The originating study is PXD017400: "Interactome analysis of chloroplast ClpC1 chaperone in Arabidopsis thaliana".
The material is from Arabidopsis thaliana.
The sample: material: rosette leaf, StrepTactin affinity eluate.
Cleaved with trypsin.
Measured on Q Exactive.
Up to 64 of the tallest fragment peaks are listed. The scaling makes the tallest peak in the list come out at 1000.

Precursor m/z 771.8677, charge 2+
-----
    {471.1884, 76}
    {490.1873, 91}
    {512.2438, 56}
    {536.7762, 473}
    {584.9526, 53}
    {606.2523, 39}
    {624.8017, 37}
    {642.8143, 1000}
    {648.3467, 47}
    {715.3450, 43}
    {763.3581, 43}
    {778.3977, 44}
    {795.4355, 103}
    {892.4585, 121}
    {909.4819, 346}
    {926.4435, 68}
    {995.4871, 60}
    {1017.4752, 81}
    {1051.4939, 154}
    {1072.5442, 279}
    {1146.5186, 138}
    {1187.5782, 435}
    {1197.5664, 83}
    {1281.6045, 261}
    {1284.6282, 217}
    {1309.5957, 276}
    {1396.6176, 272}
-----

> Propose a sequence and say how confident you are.
1. [Gln->pyro-Glu]-QFPDYNIREYSK | almost certain, 99%

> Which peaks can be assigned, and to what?
471.1884 b4
536.7762 y8(2+)
642.8143 y10(2+)
763.3581 precursor-NH3(2+)
795.4355 y6
892.4585 y7-NH3
909.4819 y7
1017.4752 b8
1072.5442 y8
1146.5186 b9
1187.5782 y9
1284.6282 y10
1309.5957 b10
1396.6176 b11

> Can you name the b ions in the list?
b4, b8, b9, b10 and b11.

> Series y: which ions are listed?
y6, y7, y8, y9 and y10.

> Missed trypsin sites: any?
The number of missed sites is 1: after R8.